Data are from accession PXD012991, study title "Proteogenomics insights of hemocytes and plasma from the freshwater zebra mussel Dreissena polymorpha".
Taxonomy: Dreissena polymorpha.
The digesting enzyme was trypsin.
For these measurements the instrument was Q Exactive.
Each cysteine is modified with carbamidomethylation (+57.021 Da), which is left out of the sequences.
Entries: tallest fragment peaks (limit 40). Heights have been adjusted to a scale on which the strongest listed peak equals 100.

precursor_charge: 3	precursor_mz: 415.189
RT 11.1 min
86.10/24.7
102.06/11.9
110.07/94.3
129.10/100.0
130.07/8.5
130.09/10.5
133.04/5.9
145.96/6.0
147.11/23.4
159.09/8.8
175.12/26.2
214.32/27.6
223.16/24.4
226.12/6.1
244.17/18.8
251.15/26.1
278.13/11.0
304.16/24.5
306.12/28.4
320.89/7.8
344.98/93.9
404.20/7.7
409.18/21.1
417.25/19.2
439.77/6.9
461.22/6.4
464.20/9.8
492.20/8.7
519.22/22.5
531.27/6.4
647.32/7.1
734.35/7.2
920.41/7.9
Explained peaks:
147.11  y1 +K
244.17  y2 +P
404.20  y3 +C
519.22  y4 +D
647.32  y5 +K
734.35  y6 +S
129.10  y1-18
130.09  y1-17
306.12  b3-18
492.20  b4-18
102.06  a1
409.18  precursor-18^3
110.07  imm(H)
133.04  imm(C(cam))
159.09  imm(W)
Proposed sequence: EGHWSKDCPK [99%]
Mods: only the fixed ones
Elemental formula: C53H78N16O17S
Monoisotopic mass: 1242.5452 Da
Matched intensity: 52%
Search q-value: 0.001
From protein: Uncharacterized protein (DPMN_101644, A0A9D4LI39)
Location: 114-123
Order not fixed by the main ion series: E1-W4